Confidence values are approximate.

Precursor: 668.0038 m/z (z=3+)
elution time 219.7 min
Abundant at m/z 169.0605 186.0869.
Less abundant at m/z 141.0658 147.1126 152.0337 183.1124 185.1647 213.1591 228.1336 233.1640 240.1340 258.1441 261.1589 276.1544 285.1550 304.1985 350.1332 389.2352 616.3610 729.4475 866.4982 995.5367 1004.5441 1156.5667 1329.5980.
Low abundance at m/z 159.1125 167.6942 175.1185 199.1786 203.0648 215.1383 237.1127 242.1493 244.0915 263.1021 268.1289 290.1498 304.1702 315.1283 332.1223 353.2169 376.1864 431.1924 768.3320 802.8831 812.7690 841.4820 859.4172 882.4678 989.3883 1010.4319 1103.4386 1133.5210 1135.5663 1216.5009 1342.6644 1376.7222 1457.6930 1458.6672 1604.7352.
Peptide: GQVLFDSVC(cm)EHLNLLEK [0.99]
Modifications: carboxymethylation on C9 | Calculated mass: 2000.9877 Da | Mass error: +0.9 ppm | Intensity explained: 73% | Bond coverage: 13 of 16 | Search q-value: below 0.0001 | From protein: Erythrocyte membrane protein band 4.1 like 2 (EPB41L2, A0A2R8MX26) | Protein positions: 233-249 | Measured neutral mass: 2000.990 Da | Residues the ladder does not order: G1-Q2, S7-V8, N13-L14
Peaks accounted for: 147.1126 = y1, 276.1544 = y2, 389.2352 = y3, 616.3610 = y5, 729.4475 = y6, 866.4982 = y7, 995.5367 = y8, 1156.5667 = y9, 1342.6644 = y11, 1457.6930 = y12, 1604.7352 = y13, 802.8831 = y13++, 859.4172 = y14++, 186.0869 = b2, 285.1550 = b3, 258.1441 = y2-H2O, 169.0605 = b2-NH3, 268.1289 = b3-NH3, 185.1647 = int VL-CO, 203.0648 = int DS, 213.1591 = int VL, 228.1336 = int QV, 233.1640 = int LF-CO, 261.1589 = int LF, 263.1021 = int FD, 332.1223 = int FDS-H2O, 350.1332 = int FDS, 376.1864 = int LFD

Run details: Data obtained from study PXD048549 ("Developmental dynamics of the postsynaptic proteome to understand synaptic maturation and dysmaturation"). Species in the dataset: Callithrix jacchus and Mus musculus. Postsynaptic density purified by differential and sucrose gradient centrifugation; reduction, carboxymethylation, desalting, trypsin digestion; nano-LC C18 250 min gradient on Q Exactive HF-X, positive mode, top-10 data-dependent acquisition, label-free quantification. Experimental condition: health: normal; time: adult; extract: postsynaptic density fraction. The proteins were cleaved with trypsin. Spectra were recorded on Q Exactive HF-X using HCD fragmentation.